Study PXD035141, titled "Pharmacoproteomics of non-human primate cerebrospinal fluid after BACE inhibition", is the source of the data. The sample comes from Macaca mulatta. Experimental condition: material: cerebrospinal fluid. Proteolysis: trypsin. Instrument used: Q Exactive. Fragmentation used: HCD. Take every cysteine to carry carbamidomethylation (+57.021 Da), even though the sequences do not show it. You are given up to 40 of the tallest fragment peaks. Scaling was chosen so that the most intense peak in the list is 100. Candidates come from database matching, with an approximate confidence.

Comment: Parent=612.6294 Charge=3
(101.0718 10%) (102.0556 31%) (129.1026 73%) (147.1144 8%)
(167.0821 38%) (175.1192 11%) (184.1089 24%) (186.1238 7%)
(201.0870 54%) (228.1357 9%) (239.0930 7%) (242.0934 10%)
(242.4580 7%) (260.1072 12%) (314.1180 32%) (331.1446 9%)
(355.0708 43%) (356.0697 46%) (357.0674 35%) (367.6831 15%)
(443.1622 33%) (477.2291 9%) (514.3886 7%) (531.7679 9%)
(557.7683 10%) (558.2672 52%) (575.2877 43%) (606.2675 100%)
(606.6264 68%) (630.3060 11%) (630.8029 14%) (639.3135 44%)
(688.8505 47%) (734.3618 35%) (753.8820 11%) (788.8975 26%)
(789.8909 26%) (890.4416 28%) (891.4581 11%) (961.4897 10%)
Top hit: QMAEVQSTAGVKPSCSR
How sure: 99%
Modifications: only the fixed ones
Molecular formula: C73H126N24O27S2
Calculated monoisotopic mass: 1834.8666 Da
Precursor mass error: -0.1 ppm
Explained intensity: 61%
Cleavages seen: 11 of 16
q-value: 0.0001
Protein match: Neurexin-1 (NRXN1, A0A1D5QFK9)
Position in protein: 698-714
Species: Macaca mulatta
Observed mass: 1834.866 Da
Peak assignments:
a1: 101.0718
imm(E): 102.0556
y1: 175.1192
internal AE: 201.0870
internal VQ: 228.1357
b2-H2O: 242.0934
b2: 260.1072
b3-NH3: 314.1180
b3: 331.1446
y6++: 367.6831
b4-NH3: 443.1622
y10++: 531.7679
y11++: 575.2877
y5: 606.2675
p-H2O+++: 606.6264
y12-H2O++: 630.3060
y12-NH3++: 630.8029
y12++: 639.3135
y13++: 688.8505
y6: 734.3618
y15++: 788.8975
y8: 890.4416
y9: 961.4897